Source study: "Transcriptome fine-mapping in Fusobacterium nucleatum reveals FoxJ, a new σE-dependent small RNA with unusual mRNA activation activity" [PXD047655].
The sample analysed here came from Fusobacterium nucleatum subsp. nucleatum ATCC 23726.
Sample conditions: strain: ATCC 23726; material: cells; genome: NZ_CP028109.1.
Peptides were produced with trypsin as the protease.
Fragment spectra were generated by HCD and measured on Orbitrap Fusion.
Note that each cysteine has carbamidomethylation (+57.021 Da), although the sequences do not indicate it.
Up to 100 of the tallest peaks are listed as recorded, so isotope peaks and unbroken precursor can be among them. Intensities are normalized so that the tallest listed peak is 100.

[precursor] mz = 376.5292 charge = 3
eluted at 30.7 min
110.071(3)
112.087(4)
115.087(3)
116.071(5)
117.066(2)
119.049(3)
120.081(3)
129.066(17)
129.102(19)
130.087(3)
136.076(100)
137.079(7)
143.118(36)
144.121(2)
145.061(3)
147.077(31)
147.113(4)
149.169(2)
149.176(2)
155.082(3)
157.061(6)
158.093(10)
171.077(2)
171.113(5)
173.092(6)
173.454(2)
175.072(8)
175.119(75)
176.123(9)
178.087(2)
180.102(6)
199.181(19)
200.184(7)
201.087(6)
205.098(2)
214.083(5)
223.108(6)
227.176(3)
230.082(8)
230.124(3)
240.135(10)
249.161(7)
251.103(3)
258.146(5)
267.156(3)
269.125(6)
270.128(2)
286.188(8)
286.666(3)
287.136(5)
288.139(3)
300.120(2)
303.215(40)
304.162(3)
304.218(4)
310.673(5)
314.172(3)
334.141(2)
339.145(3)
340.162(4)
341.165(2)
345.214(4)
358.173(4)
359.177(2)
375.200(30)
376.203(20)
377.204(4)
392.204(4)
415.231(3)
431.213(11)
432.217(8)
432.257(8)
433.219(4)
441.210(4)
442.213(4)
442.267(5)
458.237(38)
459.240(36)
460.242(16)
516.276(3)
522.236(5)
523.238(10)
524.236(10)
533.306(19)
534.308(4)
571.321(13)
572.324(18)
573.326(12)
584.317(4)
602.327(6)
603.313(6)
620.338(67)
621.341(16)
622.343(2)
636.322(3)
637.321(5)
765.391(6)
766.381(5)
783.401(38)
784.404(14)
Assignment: SSGLYSTEKR (99%)
PTMs: none
Monoisotopic mass: 1126.5619 Da
Mass error: +3.5 ppm
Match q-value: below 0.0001
From protein: Lysine 5,6-aminomutase beta subunit (FN1862, Q8RHX8)
Protein's organism: Fusobacterium nucleatum
Observed mass: 1126.566 Da
Order not shown by the fragments: G3-L4
Matched peaks: 112.087 -> imm(R-NH3); 117.066 -> internal-SG-CO; 136.076 -> imm(Y); 137.079 -> imm(Y) iso1; 143.118 -> internal-GL-CO; 144.121 -> internal-GL-CO iso1; 145.061 -> internal-SG; 147.077 -> a2; 157.061 -> b2-H2O; 158.093 -> y1-NH3; 171.113 -> internal-GL; 175.072 -> b2; 175.119 -> y1; 176.123 -> y1 iso1; 214.083 -> b3-H2O; 223.108 -> internal-YS-CO; 240.135 -> internal-EK-H2O; 251.103 -> internal-YS; 258.146 -> internal-EK; 267.156 -> y4++; 286.188 -> y2-NH3; 303.215 -> y2; 304.218 -> y2 iso1; 310.673 -> y5++; 392.204 -> y6++; 415.231 -> y3-NH3; 432.257 -> y3; 516.276 -> y4-NH3; 533.306 -> y4; 534.308 -> y4 iso1; 602.327 -> y5-H2O; 603.313 -> y5-NH3; 620.338 -> y5; 621.341 -> y5 iso1; 622.343 -> y5 iso2; 765.391 -> y6-H2O; 766.381 -> y6-NH3; 783.401 -> y6; 784.404 -> y6 iso1